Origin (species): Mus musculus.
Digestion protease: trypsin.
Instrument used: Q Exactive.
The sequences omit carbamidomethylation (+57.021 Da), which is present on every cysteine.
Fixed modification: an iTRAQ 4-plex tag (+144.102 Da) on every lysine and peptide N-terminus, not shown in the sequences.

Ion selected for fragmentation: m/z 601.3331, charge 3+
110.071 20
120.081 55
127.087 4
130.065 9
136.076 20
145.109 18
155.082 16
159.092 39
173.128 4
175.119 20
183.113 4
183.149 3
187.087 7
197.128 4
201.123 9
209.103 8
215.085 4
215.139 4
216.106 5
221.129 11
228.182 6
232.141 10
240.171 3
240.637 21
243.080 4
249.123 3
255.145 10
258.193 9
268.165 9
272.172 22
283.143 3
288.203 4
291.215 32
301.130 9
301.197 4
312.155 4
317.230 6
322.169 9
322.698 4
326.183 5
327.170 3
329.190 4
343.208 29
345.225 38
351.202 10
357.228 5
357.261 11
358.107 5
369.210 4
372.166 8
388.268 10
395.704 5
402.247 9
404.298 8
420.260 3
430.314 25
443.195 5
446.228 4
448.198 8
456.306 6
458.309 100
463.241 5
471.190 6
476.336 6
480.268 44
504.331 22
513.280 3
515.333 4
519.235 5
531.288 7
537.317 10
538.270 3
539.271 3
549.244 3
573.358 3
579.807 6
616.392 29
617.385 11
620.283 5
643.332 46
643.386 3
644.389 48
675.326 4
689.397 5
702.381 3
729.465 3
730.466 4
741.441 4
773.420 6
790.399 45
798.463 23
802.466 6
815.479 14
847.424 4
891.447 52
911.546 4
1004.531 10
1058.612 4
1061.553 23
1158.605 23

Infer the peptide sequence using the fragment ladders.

The precursor ion (m/z 601.3331, charge 3+) has a neutral mass of 1800.977 Da.

Series: y; read from: C-terminus; start: water plus a proton (19.018):
y1 175.119: +156.101 = R
y2 272.172: +97.053 = P
y3 343.208: +71.036 = A
y4 480.268: +137.060 = H
y5 643.332: +163.064 = Y
y6 790.399: +147.067 = F
y7 891.447: +101.048 = T
y8 1004.531: +113.084 = L/I
y9 1061.553: +57.022 = G
y10 1158.605: +97.052 = P
Last y ion to whole peptide (MH+): 643.38 = a stretch that the mass alone does not identify

b series | from N-terminus | start H+ (1.007):
b1 232.141: +231.134 = S with the terminal +144.10
b2 345.225: +113.084 = L/I
b3 458.309: +113.084 = L/I
b4 644.389: +186.080 = W
b5 741.441: +97.052 = P
b6 798.463: +57.022 = G
b7 911.546: +113.083 = L/I

For the matched peptide, SLLWPGLTFYHAPR, the calculated mass is 1800.980 Da. Telling L from I takes more than these masses.

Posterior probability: 99%
Fragment annotation: 110.071 (imm(H)) | 120.081 (imm(F)) | 127.087 (int PG-CO) | 136.076 (imm(Y)) | 145.109 (whole tag) | 155.082 (int PG) | 159.092 (imm(W)) | 175.119 (y1) | 197.128 (int LT-H2O) | 209.103 (int HA) | 215.139 (int LT) | 221.129 (int TF-CO) | 232.141 (b1) | 240.637 (y4²⁺) | 249.123 (int TF) | 255.145 (y2-NH3) | 268.165 (int PGL) | 272.172 (y2) | 301.130 (int YH) | 317.230 (a2) | 322.169 (y5²⁺) | 326.183 (y3-NH3) | 343.208 (y3) | 345.225 (b2) | 369.210 (int PGLT) | 372.166 (int YHA) | 395.704 (y6²⁺) | 430.314 (a3) | 446.228 (y7²⁺) | 448.198 (int FYH) | 458.309 (b3) | 463.241 (y4-NH3) | 480.268 (y4) | 519.235 (int FYHA) | 549.244 (int TFYH) | 579.807 (y10²⁺) | 616.392 (a4) | 643.332 (y5) | 644.389 (b4) | 741.441 (b5) | 790.399 (y6) | 798.463 (b6) | 891.447 (y7) | 911.546 (b7) | 1004.531 (y8) | 1061.553 (y9) | 1158.605 (y10)